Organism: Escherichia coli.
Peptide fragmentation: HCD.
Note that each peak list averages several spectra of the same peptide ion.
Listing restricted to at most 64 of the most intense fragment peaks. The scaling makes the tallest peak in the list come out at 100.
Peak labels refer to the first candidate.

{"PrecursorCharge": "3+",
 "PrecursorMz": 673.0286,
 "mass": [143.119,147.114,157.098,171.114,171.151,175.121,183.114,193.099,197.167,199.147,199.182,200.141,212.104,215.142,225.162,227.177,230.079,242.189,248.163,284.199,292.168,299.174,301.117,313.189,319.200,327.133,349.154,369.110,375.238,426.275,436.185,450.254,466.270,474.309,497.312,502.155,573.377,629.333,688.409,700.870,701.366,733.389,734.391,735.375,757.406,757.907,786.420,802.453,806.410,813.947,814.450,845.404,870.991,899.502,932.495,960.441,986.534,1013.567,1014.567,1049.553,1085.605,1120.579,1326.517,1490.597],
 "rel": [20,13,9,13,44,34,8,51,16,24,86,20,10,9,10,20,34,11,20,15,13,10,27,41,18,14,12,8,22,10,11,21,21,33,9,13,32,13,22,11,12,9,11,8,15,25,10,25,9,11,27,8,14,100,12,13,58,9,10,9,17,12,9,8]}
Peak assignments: 899.502 y8; 986.534 y9; 171.151 a2; 313.189 b3; 230.079 internal ND; 175.121 y1; 474.309 y4; 573.377 y5; 802.453 y7; 199.147 b2; 688.409 y6; 375.238 y3; 450.254 y8++; 1085.605 y10; 327.133 internal PND; 932.495 b8; 436.185 internal S(cam)YQ; 786.420 b7-H2O; 212.104 internal PN; 299.174 internal NIA; 426.275 b4; 497.312 b5
Possible peptides: {"VVNIAS(cam)YQVSPNDVVSIR": "firm"}
Formula: C88H145N25O29 | Share of listed intensity explained: 47% | Cleavages seen: 13 of 17 | Organism: Escherichia coli | Residues the ladder does not order: S6-Q8, S16-I17